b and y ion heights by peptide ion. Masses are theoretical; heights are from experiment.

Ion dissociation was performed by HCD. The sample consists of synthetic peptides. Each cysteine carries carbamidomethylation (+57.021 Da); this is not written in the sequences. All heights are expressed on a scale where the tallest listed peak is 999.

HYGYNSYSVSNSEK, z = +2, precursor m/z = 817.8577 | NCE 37
147.113 280 "y1"
276.155 110 "y2"
301.130 999 "b2"
358.151 120 "b3"
363.187 330 "y3"
477.230 180 "y4"
486.696 40 "b8^2"
521.214 110 "b4"
564.262 579 "y5"
635.257 110 "b5"
639.286 30 "y11^2"
663.331 140 "y6"
722.289 120 "b6"
750.363 260 "y7"
885.353 60 "b7"
913.426 90 "y8"
972.385 130 "b8"
1000.458 100 "y9"
1071.453 30 "b9"
1114.501 70 "y10"
1272.528 20 "b11"
1277.564 20 "y11"
1334.586 110 "y12"
1497.649 50 "y13"

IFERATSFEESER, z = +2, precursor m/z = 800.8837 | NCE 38
175.119 999 "y1"
261.160 310 "b2"
304.162 40 "y2"
390.202 30 "b3"
391.194 440 "y3"
520.236 290 "y4"
541.269 30 "b9^2"
546.303 230 "b4"
606.286 310 "y10^2"
649.279 150 "y5"
718.388 90 "b6"
744.342 110 "y12^2"
796.347 140 "y6"
805.420 130 "b7"
883.379 310 "y7"
952.489 220 "b8"
984.427 400 "y8"
1055.464 519 "y9"
1081.531 340 "b9"
1210.574 220 "b10"
1211.565 110 "y10"
1297.606 30 "b11"
1426.649 120 "b12"

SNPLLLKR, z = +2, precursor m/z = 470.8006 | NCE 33
175.119 230 "y1"
202.082 350 "b2"
265.195 10 "y4^2"
299.135 50 "b3"
303.214 60 "y2"
321.737 50 "y5^2"
370.263 859 "y6^2"
412.219 30 "b4"
416.298 230 "y3"
427.285 40 "y7^2"
529.382 589 "y4"
642.466 310 "y5"
739.519 999 "y6"

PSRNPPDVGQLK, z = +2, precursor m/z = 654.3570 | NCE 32
147.113 285 "y1"
260.197 357 "y2"
341.193 143 "b3"
382.688 178 "b7^2"
427.243 71 "y8^2"
432.222 71 "b8^2"
445.277 178 "y4"
455.236 250 "b4"
460.733 36 "b9^2"
524.762 392 "b10^2"
544.345 535 "y5"
552.289 71 "b5"
581.304 107 "b11^2"
605.831 36 "y11^2"
756.425 71 "y7"
764.369 999 "b7"
853.478 250 "y8"
863.437 143 "b8"
920.458 250 "b9"
967.521 36 "y9"
1048.517 464 "b10"
1161.601 143 "b11"

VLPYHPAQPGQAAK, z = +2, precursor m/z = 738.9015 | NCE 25
147.113 30 "y1"
213.160 50 "b2"
218.150 20 "y2"
289.187 20 "y3"
310.213 20 "b3"
502.767 110 "y10^2"
571.320 100 "y6"
610.335 140 "b5"
630.330 20 "b12^2"
632.825 999 "y12^2"
689.367 60 "y13^2"
770.416 10 "y8"
867.468 430 "y9"
906.483 50 "b8"
1004.527 60 "y10"
1264.643 60 "y12"
1330.690 20 "b13"

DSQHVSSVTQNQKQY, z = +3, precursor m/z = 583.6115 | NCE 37
182.081 589 "y1"
203.066 70 "b2"
284.130 20 "b5^2"
310.140 130 "y2"
331.125 20 "b3"
340.672 10 "y5^2"
371.162 70 "b7^2"
404.701 20 "y6^2"
420.696 30 "b8^2"
438.235 290 "y3"
468.184 999 "b4"
471.220 120 "b9^2"
535.249 10 "b10^2"
566.293 60 "y4"
567.252 959 "b5"
654.284 380 "b6"
656.300 10 "b12^2"
680.336 160 "y5"
741.316 450 "b7"
808.395 50 "y6"
840.385 160 "b8"
909.442 70 "y7"
941.432 60 "b9"
1069.491 30 "b10"
1183.534 20 "b11"
1311.592 20 "b12"

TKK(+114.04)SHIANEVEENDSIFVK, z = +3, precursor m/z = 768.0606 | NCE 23
147.113 200 "y1"
230.150 100 "b2"
246.181 110 "y2"
393.250 190 "y3"
405.235 180 "b6^2"
440.754 300 "b7^2"
497.775 130 "b8^2"
562.296 799 "b9^2"
590.298 80 "y10^2"
593.366 80 "y5"
611.831 999 "b10^2"
654.820 90 "y11^2"
676.352 559 "b11^2"
696.379 150 "b5"
740.873 300 "b12^2"
797.895 100 "b13^2"
809.463 170 "b6"
822.436 230 "y7"
855.408 260 "b14^2"
880.500 100 "b7"
898.924 100 "b15^2"
951.478 420 "y8"
955.466 290 "b16^2"
1029.000 100 "b17^2"
1037.016 270 "y17^2"
1078.535 200 "b18^2"
1080.521 849 "y9"
1123.585 100 "b9"
1179.589 320 "y10"
1308.632 90 "y11"
1422.675 90 "y12"

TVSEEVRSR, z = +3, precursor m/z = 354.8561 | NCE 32
175.119 80 "y1"
201.123 50 "b2"
259.164 200 "y4^2"
262.151 70 "y2"
323.685 100 "y5^2"
388.206 60 "y6^2"
431.723 999 "y7^2"
481.257 140 "y8^2"
517.320 10 "y4"
646.363 20 "y5"

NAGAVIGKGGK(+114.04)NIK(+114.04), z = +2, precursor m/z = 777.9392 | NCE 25
186.087 140 "b2"
243.109 180 "b3"
261.156 659 "y1"
314.146 529 "b4"
374.240 170 "y2"
413.214 539 "b5"
488.283 170 "y3"
526.298 250 "b6"
621.370 200 "y10^2"
656.888 80 "y11^2"
685.399 270 "y12^2"
720.918 929 "y13^2"
730.421 100 "y4"
844.464 250 "y6"
972.559 190 "y7"
1029.580 999 "y8"
1067.596 170 "b11"
1142.664 769 "y9"
1181.639 210 "b12"
1241.732 310 "y10"
1294.723 509 "b13"

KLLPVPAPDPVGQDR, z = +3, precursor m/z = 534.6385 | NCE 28
175.119 40 "y1"
242.186 10 "b2"
276.199 10 "b5^2"
324.726 190 "b6^2"
336.177 989 "y6^2"
355.270 130 "b3"
360.244 40 "b7^2"
393.691 30 "y7^2"
418.204 20 "y3"
442.217 999 "y8^2"
452.323 50 "b4"
466.284 20 "b9^2"
475.226 430 "y4"
477.736 20 "y9^2"
514.811 60 "b10^2"
526.262 270 "y10^2"
551.392 779 "b5"
574.294 140 "y5"
575.796 10 "y11^2"
624.323 20 "y12^2"
671.347 879 "y6"
680.865 10 "y13^2"
719.481 789 "b7"
786.374 150 "y7"
883.427 380 "y8"
931.561 270 "b9"
954.464 40 "y9"
1028.614 10 "b10"
1051.517 40 "y10"

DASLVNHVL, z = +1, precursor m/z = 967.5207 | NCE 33
187.071 50 "b2"
231.170 30 "y2"
274.103 200 "b3"
368.229 390 "y3"
387.187 260 "b4"
482.272 290 "y4"
486.256 250 "b5"
581.341 80 "y5"
600.299 100 "b6"
737.358 999 "b7"
836.426 490 "b8"
852.494 40 "y8"

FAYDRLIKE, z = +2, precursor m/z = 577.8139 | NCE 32
148.060 240 "y1"
219.113 340 "b2"
276.155 490 "y2"
327.156 20 "b5^2"
329.716 10 "y5^2"
383.698 40 "b6^2"
389.239 40 "y3"
468.761 130 "y7^2"
497.203 30 "b4"
504.287 240 "b8^2"
653.304 170 "b5"
658.425 150 "y5"
766.388 370 "b6"
773.452 220 "y6"
879.472 959 "b7"
936.515 999 "y7"
1007.567 619 "b8"